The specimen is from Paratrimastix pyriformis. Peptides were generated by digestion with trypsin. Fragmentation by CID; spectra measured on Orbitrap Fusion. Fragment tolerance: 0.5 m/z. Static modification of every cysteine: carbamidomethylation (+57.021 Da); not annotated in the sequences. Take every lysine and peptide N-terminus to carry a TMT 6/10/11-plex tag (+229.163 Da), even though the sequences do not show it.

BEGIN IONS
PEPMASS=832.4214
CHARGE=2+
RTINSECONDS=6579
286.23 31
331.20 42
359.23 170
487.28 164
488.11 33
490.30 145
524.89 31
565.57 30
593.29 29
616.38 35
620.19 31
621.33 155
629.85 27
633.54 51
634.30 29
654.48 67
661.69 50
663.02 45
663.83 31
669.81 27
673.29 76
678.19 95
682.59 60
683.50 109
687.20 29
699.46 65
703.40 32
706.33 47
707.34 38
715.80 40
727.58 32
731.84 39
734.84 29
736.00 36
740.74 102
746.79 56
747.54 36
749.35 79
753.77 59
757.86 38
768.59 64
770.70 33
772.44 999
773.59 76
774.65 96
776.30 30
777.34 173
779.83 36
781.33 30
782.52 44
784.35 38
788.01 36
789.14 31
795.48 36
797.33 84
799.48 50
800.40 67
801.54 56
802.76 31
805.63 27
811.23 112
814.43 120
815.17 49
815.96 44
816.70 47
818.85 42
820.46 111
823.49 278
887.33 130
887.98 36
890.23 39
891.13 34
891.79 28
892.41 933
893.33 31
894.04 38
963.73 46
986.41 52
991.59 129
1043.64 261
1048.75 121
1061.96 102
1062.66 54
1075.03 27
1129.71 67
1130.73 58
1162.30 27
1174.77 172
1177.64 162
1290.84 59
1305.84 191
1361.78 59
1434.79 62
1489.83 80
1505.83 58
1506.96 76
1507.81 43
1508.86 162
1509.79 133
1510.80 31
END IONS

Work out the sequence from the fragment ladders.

Taking the precursor at m/z 832.4214 with its charge of 2+, we get a neutral mass of 1662.828 Da.

The y ladder begins at 19.018 (water plus a proton) and is read from the C-terminus:
y(n) 487.28: +468.26 = residues left unassigned
y(n) 616.38: +129.10 = E
y(n) 673.29: +56.91 = G
y(n) 772.44: +99.15 = V
y(n) 887.33: +114.89 = D
y(n) 1043.64: +156.31 = a gap, perhaps R, or G + V
y(n) 1174.77: +131.13 = M
y(n) 1305.84: +131.07 = M
Difference between MH+ and the last y ion: 358.00 = E with the terminal +229.16

b series | from N-terminus | start H+ (1.007):
b1 359.23: +358.22 = E with the terminal +229.16
b2 490.30: +131.07 = M
b3 621.33: +131.03 = M
b4 678.19: +56.86 = G
b5 777.34: +99.15 = V
b6 892.41: +115.07 = D
b7 991.59: +99.18 = V
b8 1048.75: +57.16 = G
b9 1177.64: +128.89 = E
b10 1290.84: +113.20 = L/I
b11 1361.78: +70.94 = A
b12 1489.83: +128.05 = Q
Whole peptide (MH+, less water) minus the last b ion: 155.99 = R

This spectrum was matched to EMMGVDVGELAQR, which has a computed mass of 1662.827 Da. Note that the steps do not separate L from I.

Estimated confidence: 99%
Interpreted peaks: 286.23 y2-NH3, 331.20 a1, 359.23 b1, 487.28 y4, 488.11 y4 13C, 490.30 b2, 593.29 a3, 616.38 y5, 621.33 b3, 673.29 y6, 678.19 b4, 749.35 a5, 772.44 y7, 773.59 y7 13C, 777.34 b5, 823.49 parent-H2O++, 887.33 y8, 892.41 b6, 893.33 b6 13C, 991.59 b7, 1043.64 y10, 1048.75 b8, 1174.77 y11, 1177.64 b9, 1290.84 b10, 1305.84 y12, 1361.78 b11, 1489.83 b12